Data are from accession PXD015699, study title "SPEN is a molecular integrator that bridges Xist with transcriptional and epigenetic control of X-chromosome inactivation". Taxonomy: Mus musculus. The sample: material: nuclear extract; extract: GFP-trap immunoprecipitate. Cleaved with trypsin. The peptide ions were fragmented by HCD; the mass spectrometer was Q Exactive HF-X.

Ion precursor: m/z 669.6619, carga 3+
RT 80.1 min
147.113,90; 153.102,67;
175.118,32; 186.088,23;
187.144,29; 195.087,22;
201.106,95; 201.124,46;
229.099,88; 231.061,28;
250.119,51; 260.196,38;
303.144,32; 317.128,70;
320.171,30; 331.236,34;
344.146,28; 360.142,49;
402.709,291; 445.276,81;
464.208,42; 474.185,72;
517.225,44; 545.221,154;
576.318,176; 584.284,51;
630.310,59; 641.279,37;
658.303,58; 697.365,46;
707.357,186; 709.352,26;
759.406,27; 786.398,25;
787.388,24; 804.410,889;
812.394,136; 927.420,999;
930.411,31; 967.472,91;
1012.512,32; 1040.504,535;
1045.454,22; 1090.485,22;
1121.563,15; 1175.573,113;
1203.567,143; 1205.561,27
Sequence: YRYTLDDLYPMMNALK
ID confidence: 99%
Modified residues: none
Chemical formula: C91H139N21O26S2
Calculated mass: 2005.9642 Da
Matched intensity: 88%
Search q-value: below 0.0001
Protein: Lysine-specific demethylase 5B (Kdm5b, Q80Y84)
Precursor neutral mass: 2005.964 Da
Residues whose order the peaks leave open: Y1-R2, Y3-T4
Fragment matches: 927.420 b7, 804.410 y7, 1040.504 b8, 402.709 y7++, 707.357 y6, 576.318 y5, 545.221 int. PMMNA, 1203.567 b9, 812.394 b6, 1175.573 a9, 201.106 int. PM-CO, 967.472 y8, 147.113 y1, 229.099 int. PM, 445.276 y4, 474.185 int. PMMN, 317.128 int. MNA, 658.303 int. PMMNAL, 584.284 b4, 360.142 int. PMM, 697.365 b5, 260.196 y2, 331.236 y3, 1012.512 a8, 303.144 b2-NH3, 320.171 b2, 231.061 int. DD, 344.146 int. LDD, 787.388 y7-NH3, 186.088 int. NA